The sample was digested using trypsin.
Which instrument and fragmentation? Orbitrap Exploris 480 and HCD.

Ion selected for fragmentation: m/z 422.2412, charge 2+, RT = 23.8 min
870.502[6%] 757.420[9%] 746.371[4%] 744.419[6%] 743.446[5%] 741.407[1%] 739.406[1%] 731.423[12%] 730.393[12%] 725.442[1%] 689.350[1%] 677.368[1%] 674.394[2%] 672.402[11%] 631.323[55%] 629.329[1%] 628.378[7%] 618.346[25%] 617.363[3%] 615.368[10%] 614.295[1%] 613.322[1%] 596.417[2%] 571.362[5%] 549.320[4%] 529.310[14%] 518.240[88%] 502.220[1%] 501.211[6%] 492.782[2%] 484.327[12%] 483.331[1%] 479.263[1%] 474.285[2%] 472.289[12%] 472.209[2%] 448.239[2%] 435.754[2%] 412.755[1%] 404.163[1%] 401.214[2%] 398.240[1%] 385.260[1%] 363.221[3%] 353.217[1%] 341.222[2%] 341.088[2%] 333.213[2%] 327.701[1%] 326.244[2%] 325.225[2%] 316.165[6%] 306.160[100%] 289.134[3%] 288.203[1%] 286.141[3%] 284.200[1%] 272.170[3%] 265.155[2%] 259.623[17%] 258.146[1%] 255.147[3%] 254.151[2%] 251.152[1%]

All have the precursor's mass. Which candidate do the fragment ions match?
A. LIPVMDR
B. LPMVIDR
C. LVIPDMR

Candidate C.

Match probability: 0.85
Labelled peaks:
mz,ion
306.160,y2
518.240,y4
259.623,y4 2+
631.323,y5
316.165,y5 2+
730.393,y6
326.244,b3
289.134,y2-NH3
404.163,y3-NH3
501.211,y4-NH3
614.295,y5-NH3